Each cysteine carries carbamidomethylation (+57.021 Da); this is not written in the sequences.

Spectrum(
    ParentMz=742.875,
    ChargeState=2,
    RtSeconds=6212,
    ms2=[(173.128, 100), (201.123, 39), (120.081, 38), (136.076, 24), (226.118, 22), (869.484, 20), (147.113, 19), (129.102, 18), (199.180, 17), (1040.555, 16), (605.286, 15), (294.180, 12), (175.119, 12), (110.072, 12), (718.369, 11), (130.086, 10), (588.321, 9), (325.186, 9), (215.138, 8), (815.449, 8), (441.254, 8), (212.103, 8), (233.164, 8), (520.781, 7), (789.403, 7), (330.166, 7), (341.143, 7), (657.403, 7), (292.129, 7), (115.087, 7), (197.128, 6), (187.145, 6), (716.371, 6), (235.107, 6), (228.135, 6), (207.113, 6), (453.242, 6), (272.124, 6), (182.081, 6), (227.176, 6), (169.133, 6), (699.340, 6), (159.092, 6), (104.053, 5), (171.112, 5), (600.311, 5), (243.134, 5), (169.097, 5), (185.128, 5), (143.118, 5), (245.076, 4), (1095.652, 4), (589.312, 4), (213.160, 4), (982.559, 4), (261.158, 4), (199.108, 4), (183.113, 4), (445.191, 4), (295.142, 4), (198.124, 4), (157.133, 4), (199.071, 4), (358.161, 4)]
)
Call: SLEDPQVQFFFK [75%]; else SIEDPQVQFFFK [25%]
Neutral mass: 1483.735 Da
What each peak is, taking the likeliest candidate:
m/z 120.081: immonium F
m/z 129.102: y1-H2O
m/z 130.086: y1-NH3
m/z 147.113: y1
m/z 173.128: a2
m/z 183.113: b2-H2O
m/z 198.124: internal PQ-CO
m/z 201.123: b2
m/z 215.138: internal LE-CO
m/z 226.118: internal PQ
m/z 228.135: internal QV
m/z 243.134: internal LE
m/z 245.076: internal ED
m/z 294.180: y2
m/z 295.142: internal FF
m/z 325.186: internal PQV
m/z 330.166: b3
m/z 341.143: internal DPQ
m/z 358.161: internal LED
m/z 441.254: y3
m/z 445.191: b4
m/z 453.242: internal PQVQ
m/z 520.781: y8++
m/z 588.321: y4
m/z 600.311: internal PQVQF
m/z 699.340: y5-NH3
m/z 716.371: y5
m/z 815.449: y6
m/z 1040.555: y8

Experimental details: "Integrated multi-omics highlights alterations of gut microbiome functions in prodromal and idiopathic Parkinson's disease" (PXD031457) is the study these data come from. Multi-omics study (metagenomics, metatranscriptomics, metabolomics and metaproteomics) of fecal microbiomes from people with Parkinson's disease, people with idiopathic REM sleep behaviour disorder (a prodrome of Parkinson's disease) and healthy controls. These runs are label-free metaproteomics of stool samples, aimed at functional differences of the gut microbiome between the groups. Digestion protease: trypsin. The mass spectrometer was Q Exactive HF.